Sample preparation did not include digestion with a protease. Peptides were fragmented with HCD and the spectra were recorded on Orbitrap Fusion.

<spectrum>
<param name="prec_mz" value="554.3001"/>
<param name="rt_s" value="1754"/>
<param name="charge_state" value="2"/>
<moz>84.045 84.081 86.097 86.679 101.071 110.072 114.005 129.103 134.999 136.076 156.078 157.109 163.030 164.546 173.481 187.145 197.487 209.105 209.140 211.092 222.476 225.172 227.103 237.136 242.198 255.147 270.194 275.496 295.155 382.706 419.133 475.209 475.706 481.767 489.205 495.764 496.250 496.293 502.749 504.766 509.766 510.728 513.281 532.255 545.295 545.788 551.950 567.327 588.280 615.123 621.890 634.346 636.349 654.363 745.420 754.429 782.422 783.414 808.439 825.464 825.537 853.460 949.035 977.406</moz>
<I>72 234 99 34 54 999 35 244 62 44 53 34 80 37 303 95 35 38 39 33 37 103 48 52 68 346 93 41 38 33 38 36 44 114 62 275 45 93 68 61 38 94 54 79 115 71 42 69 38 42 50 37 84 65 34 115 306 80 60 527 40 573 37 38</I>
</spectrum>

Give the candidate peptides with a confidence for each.
RLPEASQAHV (prob. 99%)

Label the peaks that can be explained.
{"84.045": "imm. E-H2O", "86.097": "imm. L/I", "101.071": "imm. Q", "110.072": "imm. H", "209.105": "internal-AH", "227.103": "internal-PE", "237.136": "y(2)-H2O+", "242.198": "a(2)+", "255.147": "y(2)+", "270.194": "b(2)+", "382.706": "b(7)-H2O++", "495.764": "b(9)++", "496.293": "b(4)+", "545.295": "parent-H2O++", "545.788": "parent-NH3++", "567.327": "b(5)+", "636.349": "b(6)-H2O+", "654.363": "b(6)+", "754.429": "a(7)+", "782.422": "b(7)+", "825.464": "a(8)+", "853.460": "b(8)+"}

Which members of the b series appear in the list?
b2, b4, b5, b6, b7, b8 and b9.

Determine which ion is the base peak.
The ion imm. H accounts for m/z 110.072: the immonium ion of histidine.

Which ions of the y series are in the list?
y2.